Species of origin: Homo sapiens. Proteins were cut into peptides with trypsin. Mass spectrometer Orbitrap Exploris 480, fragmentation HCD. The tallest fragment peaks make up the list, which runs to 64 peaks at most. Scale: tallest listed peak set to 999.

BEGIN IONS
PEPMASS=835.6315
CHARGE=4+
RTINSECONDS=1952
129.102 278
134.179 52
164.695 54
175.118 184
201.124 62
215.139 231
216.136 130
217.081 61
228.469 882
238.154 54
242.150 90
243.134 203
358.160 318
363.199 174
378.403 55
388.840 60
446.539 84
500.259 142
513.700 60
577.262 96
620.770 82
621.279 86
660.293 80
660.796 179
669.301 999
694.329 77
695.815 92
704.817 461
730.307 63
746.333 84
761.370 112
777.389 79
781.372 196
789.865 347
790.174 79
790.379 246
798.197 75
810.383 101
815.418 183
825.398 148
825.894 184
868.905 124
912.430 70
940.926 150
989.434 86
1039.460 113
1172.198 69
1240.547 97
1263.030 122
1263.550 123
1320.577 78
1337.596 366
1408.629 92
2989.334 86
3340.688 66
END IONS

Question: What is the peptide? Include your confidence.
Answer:
#1 LEDISKEPSDETDGSSAGLAPSNSGNSGHHSTR: high

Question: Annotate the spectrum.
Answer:
y1	175.118
IS internal	201.124
a2	215.139
SK internal	216.136
TD internal	217.081
AGL internal	242.150
b2	243.134
b3	358.160
y3	363.199
y13+++	446.539
y4	500.259
y11++	577.262
y12++	620.770
y13-H2O++	660.293
y13-NH3++	660.796
y13++	669.301
y6	694.329
y14-H2O++	695.815
y14++	704.817
y15++	761.370
y7	781.372
y16++	789.865
b7	815.418
y17++	825.398
y17++ isotope	825.894
y18++	868.905
y19++	912.430
y20++	940.926
y21-H2O++	989.434
y10	1039.460
y12	1240.547
y26++	1263.030
y13-NH3	1320.577
y13	1337.596
y14	1408.629

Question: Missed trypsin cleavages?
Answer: Yes; the enzyme missed 1, after K6.

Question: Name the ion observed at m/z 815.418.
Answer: Ion: b7. m/z: 815.418. Corresponds to the first 7 residues (LEDISKE), charge 1+.